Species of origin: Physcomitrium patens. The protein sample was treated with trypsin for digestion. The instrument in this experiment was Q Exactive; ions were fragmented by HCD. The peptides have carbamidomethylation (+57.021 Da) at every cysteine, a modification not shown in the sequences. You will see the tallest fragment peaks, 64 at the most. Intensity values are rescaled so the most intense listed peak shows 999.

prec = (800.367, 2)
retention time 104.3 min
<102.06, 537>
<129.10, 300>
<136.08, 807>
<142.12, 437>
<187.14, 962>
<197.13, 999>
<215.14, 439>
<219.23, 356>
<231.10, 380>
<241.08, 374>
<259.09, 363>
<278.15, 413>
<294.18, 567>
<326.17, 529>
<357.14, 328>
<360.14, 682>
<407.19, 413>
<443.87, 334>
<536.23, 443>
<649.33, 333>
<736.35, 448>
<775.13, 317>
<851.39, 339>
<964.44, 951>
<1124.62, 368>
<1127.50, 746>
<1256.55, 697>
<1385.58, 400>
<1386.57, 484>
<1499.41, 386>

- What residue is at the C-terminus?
  Lysine (K)

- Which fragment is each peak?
  278.15 y2, 407.19 y3, 536.23 y4, 649.33 y5, 736.35 y6, 964.44 y8, 1127.50 y9, 1256.55 y10, 1385.58 y11, 215.14 b2, 129.10 y1-18, 197.13 b2-18, 326.17 b3-18, 187.14 a2, 231.10 internal TE, 241.08 internal EE-18, 259.09 internal EE, 360.14 internal TEE, 102.06 immonium E, 136.08 immonium Y

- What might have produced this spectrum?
  LTEEYNNSLEEMK
Est. probability: 99%
Could also be: none close